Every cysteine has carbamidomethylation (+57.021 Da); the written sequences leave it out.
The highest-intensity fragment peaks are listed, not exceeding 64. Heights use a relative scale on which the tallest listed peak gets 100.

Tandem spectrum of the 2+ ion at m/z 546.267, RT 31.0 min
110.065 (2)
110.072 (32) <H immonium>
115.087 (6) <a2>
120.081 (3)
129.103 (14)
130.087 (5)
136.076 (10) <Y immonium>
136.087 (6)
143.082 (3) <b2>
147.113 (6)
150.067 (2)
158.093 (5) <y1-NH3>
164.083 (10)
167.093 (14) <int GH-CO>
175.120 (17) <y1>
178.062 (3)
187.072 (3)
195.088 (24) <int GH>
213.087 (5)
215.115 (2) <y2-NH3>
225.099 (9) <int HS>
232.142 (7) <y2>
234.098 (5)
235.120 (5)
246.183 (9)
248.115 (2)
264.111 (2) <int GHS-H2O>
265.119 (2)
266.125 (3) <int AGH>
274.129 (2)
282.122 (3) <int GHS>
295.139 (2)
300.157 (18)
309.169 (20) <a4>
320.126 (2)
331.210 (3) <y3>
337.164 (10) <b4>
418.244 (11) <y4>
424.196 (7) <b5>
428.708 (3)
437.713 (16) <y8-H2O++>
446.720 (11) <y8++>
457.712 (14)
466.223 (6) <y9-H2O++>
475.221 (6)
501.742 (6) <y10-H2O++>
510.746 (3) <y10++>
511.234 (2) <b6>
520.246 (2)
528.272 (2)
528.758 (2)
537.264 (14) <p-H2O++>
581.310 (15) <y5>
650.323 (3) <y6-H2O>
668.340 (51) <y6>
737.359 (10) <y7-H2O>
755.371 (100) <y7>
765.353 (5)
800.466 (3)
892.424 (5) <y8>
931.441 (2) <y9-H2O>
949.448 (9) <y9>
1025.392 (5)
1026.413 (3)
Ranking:
  AAGHSSYSVGR (0.99)
Elemental formula: C45H70N16O16
Calculated mass: 1090.5156 Da
Bonds covered: 10 of 10
Taxon: Homo sapiens

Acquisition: The sample comes from Homo sapiens. Precursors were fragmented using HCD.